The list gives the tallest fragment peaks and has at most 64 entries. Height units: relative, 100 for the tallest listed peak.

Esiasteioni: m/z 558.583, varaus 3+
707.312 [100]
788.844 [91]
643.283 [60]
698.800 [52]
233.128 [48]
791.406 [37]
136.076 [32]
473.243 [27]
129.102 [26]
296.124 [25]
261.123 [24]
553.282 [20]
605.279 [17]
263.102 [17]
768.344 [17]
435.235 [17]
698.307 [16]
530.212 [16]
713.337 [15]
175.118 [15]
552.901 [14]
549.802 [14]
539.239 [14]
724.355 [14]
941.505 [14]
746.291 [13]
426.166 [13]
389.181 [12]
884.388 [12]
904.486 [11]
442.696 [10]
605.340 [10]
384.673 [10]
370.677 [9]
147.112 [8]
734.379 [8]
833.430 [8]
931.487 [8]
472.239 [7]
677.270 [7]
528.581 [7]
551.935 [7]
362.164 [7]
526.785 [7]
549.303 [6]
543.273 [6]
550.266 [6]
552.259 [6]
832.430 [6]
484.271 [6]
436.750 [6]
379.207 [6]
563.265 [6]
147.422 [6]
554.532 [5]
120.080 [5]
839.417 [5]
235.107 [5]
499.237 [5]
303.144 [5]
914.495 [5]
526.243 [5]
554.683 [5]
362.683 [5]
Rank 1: PYQC[Carbamidomethyl]QLC[Carbamidomethyl]GKC[Carbamidomethyl]FGR, probability 99%
Neutral mass: 1672.727 Da
Peak assignments:
175.12 y1
379.21 y3
539.24 y4
724.36 y6
362.68 y6^2+
884.39 y7
442.70 y7^2+
499.24 y8^2+
563.27 y9^2+
643.28 y10^2+
707.31 y11^2+
788.84 y12^2+
261.12 b2
389.18 b3
677.27 b5
698.80 y11-NH3^2+
233.13 a2
552.90 p-NH3^3+
120.08 imm(F)
136.08 imm(Y)

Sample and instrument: The fragmentation method was HCD. Origin: chemical peptide synthesis.